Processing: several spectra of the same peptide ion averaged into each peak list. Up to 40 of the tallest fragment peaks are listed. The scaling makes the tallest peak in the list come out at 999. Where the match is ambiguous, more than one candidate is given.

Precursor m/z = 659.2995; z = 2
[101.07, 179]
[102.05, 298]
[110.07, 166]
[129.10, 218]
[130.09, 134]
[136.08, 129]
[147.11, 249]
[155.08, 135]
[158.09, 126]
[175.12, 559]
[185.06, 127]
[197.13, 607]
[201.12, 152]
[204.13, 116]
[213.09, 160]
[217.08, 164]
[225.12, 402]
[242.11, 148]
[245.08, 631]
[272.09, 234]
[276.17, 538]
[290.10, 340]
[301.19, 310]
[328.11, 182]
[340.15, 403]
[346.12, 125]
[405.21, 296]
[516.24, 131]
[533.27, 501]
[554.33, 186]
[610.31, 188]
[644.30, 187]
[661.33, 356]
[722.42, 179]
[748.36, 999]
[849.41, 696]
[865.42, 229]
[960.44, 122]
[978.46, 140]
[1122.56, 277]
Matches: {"Q[Gln->pyro-Glu]LDETSQQETR": "99%"}
Modified residues: cyclisation to pyroglutamate on Q1
Elemental formula: C52H84N16O24
Calculated monoisotopic mass: 1316.5844 Da
Explained intensity: 66%
Protein match: Alpha-ketoglutarate permease (kgtP, P0AEX3)
Residues: 217-227
Taxon: Escherichia coli
Interpreted peaks: 101.07 is immonium Q, 102.05 is immonium E, 158.09 is y1-17, 175.12 is y1, 197.13 is a2, 217.08 is internal DE-28, 225.12 is b2, 245.08 is internal DE, 276.17 is y2, 328.11 is internal DET-18, 340.15 is b3, 346.12 is internal DET, 405.21 is y3, 516.24 is y4-17, 533.27 is y4, 644.30 is y5-17, 661.33 is y5, 748.36 is y6, 849.41 is y7, 960.44 is y8-18

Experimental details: The origin of the sample is Escherichia coli. Fragmentation was carried out by HCD.